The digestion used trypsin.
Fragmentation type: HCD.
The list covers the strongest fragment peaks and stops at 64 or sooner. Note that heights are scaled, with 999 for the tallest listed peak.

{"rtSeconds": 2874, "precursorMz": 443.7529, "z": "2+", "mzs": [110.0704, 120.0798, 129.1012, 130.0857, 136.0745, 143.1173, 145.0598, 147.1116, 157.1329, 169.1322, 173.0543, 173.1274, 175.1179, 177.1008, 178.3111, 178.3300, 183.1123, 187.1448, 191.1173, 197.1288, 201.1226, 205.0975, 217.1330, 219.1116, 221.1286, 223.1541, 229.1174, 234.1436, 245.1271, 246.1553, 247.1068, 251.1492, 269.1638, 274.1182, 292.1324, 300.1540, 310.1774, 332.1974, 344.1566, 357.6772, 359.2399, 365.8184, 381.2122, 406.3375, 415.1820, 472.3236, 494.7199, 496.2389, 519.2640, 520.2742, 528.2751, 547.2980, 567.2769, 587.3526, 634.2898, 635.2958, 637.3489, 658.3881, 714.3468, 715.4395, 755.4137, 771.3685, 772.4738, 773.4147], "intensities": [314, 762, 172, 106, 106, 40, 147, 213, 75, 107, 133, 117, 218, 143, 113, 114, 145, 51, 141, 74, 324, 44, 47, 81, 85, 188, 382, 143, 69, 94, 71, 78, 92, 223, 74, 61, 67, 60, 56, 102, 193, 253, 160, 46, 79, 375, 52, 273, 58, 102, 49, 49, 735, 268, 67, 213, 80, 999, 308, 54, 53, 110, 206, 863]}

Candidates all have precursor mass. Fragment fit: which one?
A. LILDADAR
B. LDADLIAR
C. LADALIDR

B
In terms of matched b and y ions, the counts are 3 for A, 11 for B and 4 for C.

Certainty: 99%
Matched peaks:
175.1179 y1+
201.1226 a2+
229.1174 b2+
246.1553 y2+
300.1540 b3+
359.2399 y3+
415.1820 b4+
472.3236 y4+
528.2751 b5+
587.3526 y5+
658.3881 y6+
755.4137 y7-H2O+
773.4147 y7+